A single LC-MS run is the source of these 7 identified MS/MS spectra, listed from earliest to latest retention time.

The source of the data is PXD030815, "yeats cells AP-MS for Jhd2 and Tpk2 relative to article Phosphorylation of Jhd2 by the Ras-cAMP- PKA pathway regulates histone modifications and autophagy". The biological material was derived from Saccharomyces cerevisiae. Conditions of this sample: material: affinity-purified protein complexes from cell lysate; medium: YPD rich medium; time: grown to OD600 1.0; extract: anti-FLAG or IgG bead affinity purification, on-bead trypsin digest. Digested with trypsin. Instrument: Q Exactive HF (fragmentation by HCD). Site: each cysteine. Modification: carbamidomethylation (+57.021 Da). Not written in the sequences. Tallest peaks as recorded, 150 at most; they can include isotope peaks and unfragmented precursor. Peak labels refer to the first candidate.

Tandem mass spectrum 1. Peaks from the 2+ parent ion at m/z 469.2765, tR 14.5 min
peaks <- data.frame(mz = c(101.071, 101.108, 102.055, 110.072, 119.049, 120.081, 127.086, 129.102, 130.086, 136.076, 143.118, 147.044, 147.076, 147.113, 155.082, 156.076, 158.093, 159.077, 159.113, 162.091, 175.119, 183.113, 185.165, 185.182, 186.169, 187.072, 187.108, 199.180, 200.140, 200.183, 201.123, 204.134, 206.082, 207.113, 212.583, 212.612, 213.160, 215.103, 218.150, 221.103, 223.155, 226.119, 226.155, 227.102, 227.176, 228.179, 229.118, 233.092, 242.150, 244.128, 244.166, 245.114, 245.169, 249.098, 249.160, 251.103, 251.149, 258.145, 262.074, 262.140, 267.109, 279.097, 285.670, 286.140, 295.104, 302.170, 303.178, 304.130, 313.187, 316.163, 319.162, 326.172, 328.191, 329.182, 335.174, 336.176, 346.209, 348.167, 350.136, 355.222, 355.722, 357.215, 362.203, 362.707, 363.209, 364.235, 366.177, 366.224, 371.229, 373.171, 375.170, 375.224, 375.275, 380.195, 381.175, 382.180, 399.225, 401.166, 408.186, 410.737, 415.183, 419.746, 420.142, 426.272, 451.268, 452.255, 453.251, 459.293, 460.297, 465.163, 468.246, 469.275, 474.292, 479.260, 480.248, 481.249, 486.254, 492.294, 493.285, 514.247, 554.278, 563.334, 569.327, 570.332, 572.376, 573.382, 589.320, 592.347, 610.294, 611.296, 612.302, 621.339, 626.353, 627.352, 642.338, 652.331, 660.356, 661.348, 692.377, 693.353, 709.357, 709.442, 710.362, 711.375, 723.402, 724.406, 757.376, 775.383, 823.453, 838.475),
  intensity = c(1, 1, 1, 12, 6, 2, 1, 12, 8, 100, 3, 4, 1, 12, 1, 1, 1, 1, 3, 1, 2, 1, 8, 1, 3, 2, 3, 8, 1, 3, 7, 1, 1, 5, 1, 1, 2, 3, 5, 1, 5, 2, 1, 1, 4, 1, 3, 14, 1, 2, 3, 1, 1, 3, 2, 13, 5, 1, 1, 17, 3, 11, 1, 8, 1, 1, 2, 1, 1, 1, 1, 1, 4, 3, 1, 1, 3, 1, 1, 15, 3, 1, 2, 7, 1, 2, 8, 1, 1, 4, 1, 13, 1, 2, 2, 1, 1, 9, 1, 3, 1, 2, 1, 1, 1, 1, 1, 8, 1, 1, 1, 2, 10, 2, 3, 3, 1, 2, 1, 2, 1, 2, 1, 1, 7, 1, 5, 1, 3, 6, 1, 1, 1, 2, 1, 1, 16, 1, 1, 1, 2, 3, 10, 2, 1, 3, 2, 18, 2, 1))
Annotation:
y1: 147.113
y2: 218.150
y3: 346.209
y4: 459.293
y5: 572.376
y6: 709.442
y6^2: 355.222
y7: 838.475
y7^2: 419.746
b2: 229.118
b3: 366.177
b4: 479.260
b5: 592.347
y1-H2O: 129.102
y1-NH3: 130.086
y2-H2O: 200.140
y3-NH3: 329.182
y7-H2O^2: 410.737
b3-H2O: 348.167
a2: 201.123
a4: 451.268
precursor^2: 469.275
internal-IQA: 313.187
internal-HII: 364.235
internal-EHI: 380.195
internal-IIQA: 426.272
internal-HIIQ: 492.294
Imm-Q: 101.071
Imm-K: 101.108
Imm-E: 102.055
Imm-H: 110.072
y6^2 isotope: 355.722
y4 isotope: 460.297
y5 isotope: 573.382
Candidate: VEHIIQAK
How sure: 0.99
Formula: C42H72N12O12; Calculated mass: 936.5393 Da; Cleavages seen: 7 of 7; From protein: Large ribosomal subunit protein eL19A (RPL19A, P0CX82); Residues: 139-146; Species: Saccharomyces cerevisiae

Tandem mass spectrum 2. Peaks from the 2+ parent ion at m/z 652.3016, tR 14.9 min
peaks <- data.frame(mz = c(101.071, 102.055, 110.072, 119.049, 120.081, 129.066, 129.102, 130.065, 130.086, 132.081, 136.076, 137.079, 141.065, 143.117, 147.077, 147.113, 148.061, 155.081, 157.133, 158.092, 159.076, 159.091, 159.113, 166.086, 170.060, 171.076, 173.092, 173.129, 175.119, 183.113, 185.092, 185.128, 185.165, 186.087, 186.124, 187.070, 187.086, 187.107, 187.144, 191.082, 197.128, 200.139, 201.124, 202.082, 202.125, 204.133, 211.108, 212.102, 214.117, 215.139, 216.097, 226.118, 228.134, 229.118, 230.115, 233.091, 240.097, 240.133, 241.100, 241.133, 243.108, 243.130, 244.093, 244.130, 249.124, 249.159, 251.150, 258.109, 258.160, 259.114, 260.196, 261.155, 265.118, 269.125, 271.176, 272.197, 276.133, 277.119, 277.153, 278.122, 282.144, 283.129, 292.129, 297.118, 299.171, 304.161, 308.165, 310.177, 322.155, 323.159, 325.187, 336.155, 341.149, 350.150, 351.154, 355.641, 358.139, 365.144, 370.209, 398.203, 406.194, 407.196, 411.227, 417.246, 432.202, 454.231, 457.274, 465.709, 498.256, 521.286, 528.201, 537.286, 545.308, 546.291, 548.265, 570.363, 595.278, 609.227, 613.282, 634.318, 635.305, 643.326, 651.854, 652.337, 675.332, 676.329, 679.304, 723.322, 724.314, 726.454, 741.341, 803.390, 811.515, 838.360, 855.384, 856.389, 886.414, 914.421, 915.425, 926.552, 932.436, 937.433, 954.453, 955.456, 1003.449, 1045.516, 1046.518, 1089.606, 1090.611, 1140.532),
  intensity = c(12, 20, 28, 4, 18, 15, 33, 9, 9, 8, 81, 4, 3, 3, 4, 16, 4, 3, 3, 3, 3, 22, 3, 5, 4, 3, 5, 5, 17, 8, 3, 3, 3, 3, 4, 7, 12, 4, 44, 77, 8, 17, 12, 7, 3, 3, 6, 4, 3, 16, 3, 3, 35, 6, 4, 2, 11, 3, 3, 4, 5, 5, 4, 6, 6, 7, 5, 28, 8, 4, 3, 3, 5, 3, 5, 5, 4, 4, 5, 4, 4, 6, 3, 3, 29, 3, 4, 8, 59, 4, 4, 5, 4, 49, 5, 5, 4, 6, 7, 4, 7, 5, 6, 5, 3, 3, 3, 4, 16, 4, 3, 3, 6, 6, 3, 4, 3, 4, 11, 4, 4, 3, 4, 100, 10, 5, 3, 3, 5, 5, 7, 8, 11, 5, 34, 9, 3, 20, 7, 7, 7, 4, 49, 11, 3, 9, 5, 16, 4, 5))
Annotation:
y1: 147.113
y2: 310.177
y3: 411.227
y4: 498.256
y5: 613.282
y6: 741.341
y7: 855.384
y8: 954.453
y9: 1140.532
b2: 350.150
y1-H2O: 129.102
y1-NH3: 130.086
y6-NH3: 724.314
y7-NH3: 838.360
y8-NH3: 937.433
a2: 322.155
Imm-Q: 101.071
Imm-Y: 136.076
Imm-W: 159.091
Imm-Y isotope: 137.079
a2 isotope: 323.159
b2 isotope: 351.154
y7 isotope: 856.389
y8 isotope: 955.456
Candidate: YWVNQDSTYK
How sure: 0.99
Formula: C60H82N14O19; Calculated mass: 1302.5881 Da; Cleavages seen: 9 of 9

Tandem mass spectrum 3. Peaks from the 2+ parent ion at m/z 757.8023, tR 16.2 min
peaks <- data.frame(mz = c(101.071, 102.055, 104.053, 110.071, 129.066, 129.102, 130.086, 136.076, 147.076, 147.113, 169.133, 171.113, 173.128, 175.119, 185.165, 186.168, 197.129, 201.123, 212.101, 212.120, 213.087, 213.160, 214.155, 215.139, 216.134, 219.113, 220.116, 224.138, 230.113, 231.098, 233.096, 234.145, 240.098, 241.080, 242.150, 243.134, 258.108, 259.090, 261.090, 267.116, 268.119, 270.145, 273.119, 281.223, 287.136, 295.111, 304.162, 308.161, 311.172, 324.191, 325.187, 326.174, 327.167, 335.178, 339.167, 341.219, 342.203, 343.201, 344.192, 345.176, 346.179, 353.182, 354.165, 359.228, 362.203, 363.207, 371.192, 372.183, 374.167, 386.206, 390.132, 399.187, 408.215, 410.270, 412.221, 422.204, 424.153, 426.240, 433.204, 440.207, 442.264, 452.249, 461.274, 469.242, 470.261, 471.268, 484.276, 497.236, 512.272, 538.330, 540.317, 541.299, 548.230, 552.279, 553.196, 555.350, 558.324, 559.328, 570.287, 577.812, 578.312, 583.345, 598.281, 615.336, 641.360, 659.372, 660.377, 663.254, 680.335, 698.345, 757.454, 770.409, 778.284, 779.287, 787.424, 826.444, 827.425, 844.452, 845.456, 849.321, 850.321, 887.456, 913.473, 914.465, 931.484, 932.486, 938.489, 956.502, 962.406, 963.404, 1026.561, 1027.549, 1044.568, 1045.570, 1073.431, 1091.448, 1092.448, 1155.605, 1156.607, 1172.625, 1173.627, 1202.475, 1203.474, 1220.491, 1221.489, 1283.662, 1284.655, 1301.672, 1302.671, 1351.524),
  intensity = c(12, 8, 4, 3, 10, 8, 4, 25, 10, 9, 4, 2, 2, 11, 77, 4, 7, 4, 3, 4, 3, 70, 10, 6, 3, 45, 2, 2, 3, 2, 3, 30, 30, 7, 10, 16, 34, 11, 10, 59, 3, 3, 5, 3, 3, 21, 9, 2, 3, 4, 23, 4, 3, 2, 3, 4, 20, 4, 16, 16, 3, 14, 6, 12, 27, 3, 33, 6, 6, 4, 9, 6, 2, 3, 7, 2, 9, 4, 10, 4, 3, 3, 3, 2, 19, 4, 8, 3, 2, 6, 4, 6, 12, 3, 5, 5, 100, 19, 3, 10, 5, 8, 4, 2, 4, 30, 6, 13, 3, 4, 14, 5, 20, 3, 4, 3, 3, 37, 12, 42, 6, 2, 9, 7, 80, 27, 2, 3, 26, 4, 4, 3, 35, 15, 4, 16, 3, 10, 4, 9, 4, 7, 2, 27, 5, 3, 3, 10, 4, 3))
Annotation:
y1: 175.119
y2: 304.162
y3: 433.204
y4: 548.230
y5: 663.254
y6: 778.284
y7: 849.321
y8: 962.406
y9: 1091.448
y10: 1220.491
y11: 1351.524
b2: 295.111
b3: 424.153
b4: 553.196
y2-NH3: 287.136
y9-H2O: 1073.431
y10-H2O: 1202.475
a2: 267.116
internal-MEE: 390.132
Imm-E: 102.055
Imm-M: 104.053
Imm-Y: 136.076
a2 isotope: 268.119
y6 isotope: 779.287
y7 isotope: 850.321
y8 isotope: 963.404
y9 isotope: 1092.448
y10-H2O isotope: 1203.474
y10 isotope: 1221.489
Candidate: YMEELADDDEER
How sure: 0.99
Formula: C61H91N15O28S; Calculated mass: 1513.5879 Da; Cleavages seen: 11 of 11; From protein: Large ribosomal subunit protein uL18 (RPL5, P26321); Residues: 207-218; Species: Saccharomyces cerevisiae

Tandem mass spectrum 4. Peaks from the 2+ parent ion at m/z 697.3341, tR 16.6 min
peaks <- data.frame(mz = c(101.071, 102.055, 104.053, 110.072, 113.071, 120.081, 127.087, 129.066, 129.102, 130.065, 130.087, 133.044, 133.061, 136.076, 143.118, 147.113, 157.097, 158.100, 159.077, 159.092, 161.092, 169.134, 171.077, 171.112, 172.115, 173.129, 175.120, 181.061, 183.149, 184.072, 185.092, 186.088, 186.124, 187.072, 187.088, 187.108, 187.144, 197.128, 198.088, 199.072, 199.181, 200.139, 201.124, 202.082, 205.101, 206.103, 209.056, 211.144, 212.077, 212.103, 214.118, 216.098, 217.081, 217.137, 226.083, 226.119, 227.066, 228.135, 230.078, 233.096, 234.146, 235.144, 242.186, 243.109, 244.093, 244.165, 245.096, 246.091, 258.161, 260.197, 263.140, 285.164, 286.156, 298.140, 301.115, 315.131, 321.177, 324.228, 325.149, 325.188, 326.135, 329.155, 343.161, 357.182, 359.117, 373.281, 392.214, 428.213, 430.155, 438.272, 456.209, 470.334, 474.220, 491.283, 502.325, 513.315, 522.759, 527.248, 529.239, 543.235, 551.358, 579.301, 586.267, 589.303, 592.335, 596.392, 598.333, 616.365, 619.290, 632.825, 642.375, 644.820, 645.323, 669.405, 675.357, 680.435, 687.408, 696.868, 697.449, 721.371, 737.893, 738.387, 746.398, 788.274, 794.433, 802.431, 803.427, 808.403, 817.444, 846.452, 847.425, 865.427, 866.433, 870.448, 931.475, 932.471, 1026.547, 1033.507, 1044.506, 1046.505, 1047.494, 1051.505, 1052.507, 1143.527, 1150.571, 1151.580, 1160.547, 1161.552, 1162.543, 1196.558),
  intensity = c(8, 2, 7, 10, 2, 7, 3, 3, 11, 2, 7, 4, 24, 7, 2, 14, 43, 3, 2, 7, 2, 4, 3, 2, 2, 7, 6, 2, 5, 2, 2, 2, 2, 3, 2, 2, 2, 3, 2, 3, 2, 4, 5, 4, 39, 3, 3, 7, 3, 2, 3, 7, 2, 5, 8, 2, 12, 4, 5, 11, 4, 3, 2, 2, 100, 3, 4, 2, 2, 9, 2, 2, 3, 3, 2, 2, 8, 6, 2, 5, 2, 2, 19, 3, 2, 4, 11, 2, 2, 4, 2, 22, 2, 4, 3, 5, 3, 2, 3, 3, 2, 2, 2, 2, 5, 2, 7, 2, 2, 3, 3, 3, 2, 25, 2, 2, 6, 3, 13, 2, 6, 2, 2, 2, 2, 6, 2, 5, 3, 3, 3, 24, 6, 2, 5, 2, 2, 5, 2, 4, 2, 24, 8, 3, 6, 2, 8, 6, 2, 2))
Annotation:
y1: 147.113
y2: 234.146
y3: 321.177
y4: 392.214
y5: 491.283
y6: 592.335
y7: 721.371
y8: 808.403
y9: 865.427
y10: 1051.505
y11: 1150.571
b2: 244.093
b3: 343.161
b4: 529.239
b5: 586.267
y1-H2O: 129.102
y1-NH3: 130.087
b2-H2O: 226.083
b2-NH3: 227.066
b3-H2O: 325.149
b3-NH3: 326.135
a2: 216.098
Imm-Q: 101.071
Imm-E: 102.055
Imm-W: 159.092
b2 isotope: 245.096
y9 isotope: 866.433
y10 isotope: 1052.507
y11 isotope: 1151.580
Candidate: DQVWGSETVASSK
How sure: 0.99
Formula: C59H92N16O23; Calculated mass: 1392.6521 Da; Cleavages seen: 11 of 12

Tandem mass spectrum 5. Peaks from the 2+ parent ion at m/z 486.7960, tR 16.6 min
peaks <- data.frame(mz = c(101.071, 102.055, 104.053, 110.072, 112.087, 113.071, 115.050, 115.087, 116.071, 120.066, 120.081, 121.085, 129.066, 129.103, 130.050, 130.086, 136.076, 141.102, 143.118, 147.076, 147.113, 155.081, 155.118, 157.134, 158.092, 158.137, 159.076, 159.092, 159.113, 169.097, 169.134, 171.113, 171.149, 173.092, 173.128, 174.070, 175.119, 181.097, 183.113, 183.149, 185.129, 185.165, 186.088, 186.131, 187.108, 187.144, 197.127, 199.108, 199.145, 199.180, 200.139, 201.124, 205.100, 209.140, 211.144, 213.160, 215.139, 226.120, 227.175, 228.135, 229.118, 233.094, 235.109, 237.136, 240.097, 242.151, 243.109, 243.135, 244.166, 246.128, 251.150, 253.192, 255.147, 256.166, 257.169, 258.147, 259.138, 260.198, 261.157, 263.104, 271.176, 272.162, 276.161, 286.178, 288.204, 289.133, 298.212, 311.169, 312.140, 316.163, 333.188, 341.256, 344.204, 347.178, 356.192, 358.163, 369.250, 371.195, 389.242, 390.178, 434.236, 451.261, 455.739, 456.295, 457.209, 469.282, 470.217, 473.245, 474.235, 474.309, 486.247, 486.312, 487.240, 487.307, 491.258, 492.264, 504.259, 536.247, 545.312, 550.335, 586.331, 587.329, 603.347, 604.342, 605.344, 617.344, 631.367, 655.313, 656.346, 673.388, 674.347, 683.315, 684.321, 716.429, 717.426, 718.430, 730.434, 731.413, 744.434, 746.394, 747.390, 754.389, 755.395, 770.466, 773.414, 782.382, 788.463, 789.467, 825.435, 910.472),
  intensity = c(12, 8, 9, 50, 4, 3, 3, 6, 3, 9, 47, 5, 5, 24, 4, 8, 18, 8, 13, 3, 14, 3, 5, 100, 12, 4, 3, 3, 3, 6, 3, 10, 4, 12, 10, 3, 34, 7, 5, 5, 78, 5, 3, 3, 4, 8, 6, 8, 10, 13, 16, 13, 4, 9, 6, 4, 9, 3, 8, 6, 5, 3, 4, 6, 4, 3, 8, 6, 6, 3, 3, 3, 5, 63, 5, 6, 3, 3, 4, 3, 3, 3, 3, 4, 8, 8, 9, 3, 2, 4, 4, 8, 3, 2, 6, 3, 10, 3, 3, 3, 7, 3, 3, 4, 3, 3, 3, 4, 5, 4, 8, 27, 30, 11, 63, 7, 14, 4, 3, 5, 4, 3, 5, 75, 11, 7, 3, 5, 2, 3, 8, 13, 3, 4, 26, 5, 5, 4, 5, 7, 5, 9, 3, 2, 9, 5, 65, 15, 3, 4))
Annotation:
y1: 175.119
y3: 333.188
y4: 434.236
y5: 491.258
y6: 604.342
y7: 717.426
y8: 788.463
b2: 185.129
b3: 256.166
b4: 369.250
y1-NH3: 158.092
y2-NH3: 259.138
y3-NH3: 316.163
y5-H2O: 473.245
y5-NH3: 474.235
y6-H2O: 586.331
a2: 157.134
a4: 341.256
internal-IG-CO: 143.118
internal-GT: 159.076
internal-IG: 171.113
internal-II-CO: 199.180
internal-II: 227.175
internal-IGT: 272.162
internal-IAI: 298.212
Imm-R-NH3: 112.087
a2 isotope: 158.137
b2 isotope: 186.131
b3 isotope: 257.169
y5 isotope: 492.264
y6 isotope: 605.344
y7 isotope: 718.430
y8 isotope: 789.467
Candidate: AIAIIGTGTR
How sure: 0.99
Formula: C42H77N13O13; Calculated mass: 971.5764 Da; Cleavages seen: 7 of 9; From protein: NADPH-dependent alpha-keto amide reductase (YDL124W, Q07551); Residues: 18-27; Species: Saccharomyces cerevisiae

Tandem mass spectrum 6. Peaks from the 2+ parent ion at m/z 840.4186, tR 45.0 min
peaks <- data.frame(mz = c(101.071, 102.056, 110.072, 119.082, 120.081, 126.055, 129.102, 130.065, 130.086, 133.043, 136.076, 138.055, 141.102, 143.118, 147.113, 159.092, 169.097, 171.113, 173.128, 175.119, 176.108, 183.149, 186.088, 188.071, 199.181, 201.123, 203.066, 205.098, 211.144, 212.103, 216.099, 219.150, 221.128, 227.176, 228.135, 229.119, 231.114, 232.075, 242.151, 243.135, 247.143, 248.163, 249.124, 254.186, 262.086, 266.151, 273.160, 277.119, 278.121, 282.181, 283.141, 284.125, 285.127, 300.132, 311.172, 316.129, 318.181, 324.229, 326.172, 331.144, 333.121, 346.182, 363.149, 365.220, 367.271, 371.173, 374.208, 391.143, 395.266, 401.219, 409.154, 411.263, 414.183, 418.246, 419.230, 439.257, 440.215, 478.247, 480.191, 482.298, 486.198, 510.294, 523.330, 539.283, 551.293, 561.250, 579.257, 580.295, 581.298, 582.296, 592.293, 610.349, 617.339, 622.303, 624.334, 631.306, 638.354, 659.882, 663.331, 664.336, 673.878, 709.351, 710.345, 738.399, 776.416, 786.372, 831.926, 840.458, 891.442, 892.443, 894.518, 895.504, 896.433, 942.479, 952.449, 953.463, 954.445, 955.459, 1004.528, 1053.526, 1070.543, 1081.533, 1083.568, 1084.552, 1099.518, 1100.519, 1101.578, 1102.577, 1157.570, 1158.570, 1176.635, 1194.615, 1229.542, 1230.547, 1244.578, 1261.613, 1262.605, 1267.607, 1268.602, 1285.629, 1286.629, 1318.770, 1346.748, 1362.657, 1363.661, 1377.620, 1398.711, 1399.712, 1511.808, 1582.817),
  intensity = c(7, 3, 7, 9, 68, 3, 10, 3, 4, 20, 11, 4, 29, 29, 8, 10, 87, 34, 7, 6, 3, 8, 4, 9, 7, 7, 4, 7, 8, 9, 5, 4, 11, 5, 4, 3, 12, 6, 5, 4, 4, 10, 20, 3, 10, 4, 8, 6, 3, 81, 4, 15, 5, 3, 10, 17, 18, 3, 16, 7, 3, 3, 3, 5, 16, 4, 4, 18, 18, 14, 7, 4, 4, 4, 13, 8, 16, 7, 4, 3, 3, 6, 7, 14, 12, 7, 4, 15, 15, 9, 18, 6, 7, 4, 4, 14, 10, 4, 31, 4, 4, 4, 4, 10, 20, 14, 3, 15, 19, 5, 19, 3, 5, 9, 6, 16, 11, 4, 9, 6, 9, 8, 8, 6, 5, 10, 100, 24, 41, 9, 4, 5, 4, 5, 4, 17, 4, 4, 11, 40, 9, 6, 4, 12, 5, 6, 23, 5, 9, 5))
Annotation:
y1: 147.113
y2: 248.163
y4: 478.247
y5: 592.293
y6: 663.331
y7: 776.416
y8: 891.442
y9: 1004.528
y10: 1101.578
y10^2: 551.293
y11: 1261.613
y11^2: 631.306
y12: 1362.657
b2: 171.113
b3: 318.181
b4: 419.230
b5: 579.257
y1-H2O: 129.102
y1-NH3: 130.086
y10-H2O: 1083.568
y10-NH3: 1084.552
y11-NH3: 1244.578
y11-H2O^2: 622.303
b4-H2O: 401.219
b5-H2O: 561.250
b10-H2O: 1070.543
b12-H2O: 1285.629
a2: 143.118
internal-PLD: 326.172
internal-CPL: 371.173
internal-FTC-H2O: 391.143
internal-FTC: 409.154
internal-PLDI: 439.257
internal-CPLD: 486.198
internal-PLDIA: 510.294
internal-PLDIAN: 624.334
Imm-E: 102.056
Imm-F: 120.081
Imm-C(cam): 133.043
y6 isotope: 664.336
y8 isotope: 892.443
y10 isotope: 1102.577
b12-H2O isotope: 1286.629
y12 isotope: 1363.661
Candidate: AVFTCPLDIANTETK
How sure: 0.99
Formula: C73H118N18O25S; Calculated mass: 1678.8236 Da; Cleavages seen: 12 of 14; From protein: T-complex protein 1 subunit theta (CCT8, P47079); Residues: 248-262; Species: Saccharomyces cerevisiae

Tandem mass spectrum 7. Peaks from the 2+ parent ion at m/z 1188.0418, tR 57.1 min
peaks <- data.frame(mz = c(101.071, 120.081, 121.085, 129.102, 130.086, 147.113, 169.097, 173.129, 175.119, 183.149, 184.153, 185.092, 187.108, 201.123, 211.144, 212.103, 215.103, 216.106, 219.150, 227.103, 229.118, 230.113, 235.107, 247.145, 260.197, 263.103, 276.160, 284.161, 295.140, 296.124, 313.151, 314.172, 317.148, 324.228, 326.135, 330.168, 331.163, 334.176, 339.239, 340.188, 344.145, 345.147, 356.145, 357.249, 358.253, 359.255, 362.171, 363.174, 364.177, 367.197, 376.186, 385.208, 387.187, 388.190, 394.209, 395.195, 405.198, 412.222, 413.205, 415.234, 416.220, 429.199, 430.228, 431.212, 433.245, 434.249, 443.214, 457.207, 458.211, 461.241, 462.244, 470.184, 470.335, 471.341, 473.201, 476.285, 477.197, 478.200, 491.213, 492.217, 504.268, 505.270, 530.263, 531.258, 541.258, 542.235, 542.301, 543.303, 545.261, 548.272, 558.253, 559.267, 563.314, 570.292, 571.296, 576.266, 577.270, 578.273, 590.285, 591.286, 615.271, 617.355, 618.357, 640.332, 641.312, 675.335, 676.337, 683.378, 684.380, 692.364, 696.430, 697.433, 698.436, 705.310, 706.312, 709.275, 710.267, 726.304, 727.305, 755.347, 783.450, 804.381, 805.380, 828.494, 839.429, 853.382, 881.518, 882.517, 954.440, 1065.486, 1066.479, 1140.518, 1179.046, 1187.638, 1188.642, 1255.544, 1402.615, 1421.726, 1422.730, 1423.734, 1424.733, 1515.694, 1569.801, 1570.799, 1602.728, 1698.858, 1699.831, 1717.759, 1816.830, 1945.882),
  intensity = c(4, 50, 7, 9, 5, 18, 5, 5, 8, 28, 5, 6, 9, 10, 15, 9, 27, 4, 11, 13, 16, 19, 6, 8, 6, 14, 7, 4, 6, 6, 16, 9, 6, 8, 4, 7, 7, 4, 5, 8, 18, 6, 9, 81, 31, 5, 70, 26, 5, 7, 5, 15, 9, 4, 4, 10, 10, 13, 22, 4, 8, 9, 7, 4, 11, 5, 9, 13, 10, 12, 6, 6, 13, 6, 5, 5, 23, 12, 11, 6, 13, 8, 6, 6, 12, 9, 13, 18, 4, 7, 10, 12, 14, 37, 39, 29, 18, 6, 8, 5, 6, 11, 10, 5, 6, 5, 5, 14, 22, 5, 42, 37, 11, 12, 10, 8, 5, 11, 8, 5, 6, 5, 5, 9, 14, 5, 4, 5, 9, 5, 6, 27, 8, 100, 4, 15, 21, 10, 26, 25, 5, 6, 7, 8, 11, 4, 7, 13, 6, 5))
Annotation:
y1: 175.119
y4: 476.285
y5: 563.314
y6: 692.364
y7: 839.429
y10: 1140.518
y11: 1255.544
y12: 1402.615
y13: 1515.694
y14: 1602.728
y15: 1717.759
y16: 1816.830
y17: 1945.882
b2: 230.113
b3: 331.163
b4: 430.228
b5: 559.267
y6-NH3: 675.335
y9-H2O: 1065.486
y9-NH3: 1066.479
b2-H2O: 212.103
b3-H2O: 313.151
b4-H2O: 412.222
b4-NH3: 413.205
b5-H2O: 541.258
b6-H2O: 640.332
b6-NH3: 641.312
a1: 101.071
precursor-H2O^2: 1179.046
internal-EVD-H2O: 326.135
internal-TVE: 330.168
internal-EVD: 344.145
internal-LFD: 376.186
internal-TTVE: 431.212
internal-VEVD: 443.214
Imm-F: 120.081
Imm-F isotope: 121.085
internal-EVD isotope: 345.147
y6-NH3 isotope: 676.337
Candidate: QTTVEVDSLFDGEDFESSLTR
How sure: 0.99
Formula: C101H155N25O41; Calculated mass: 2374.0812 Da; Cleavages seen: 15 of 20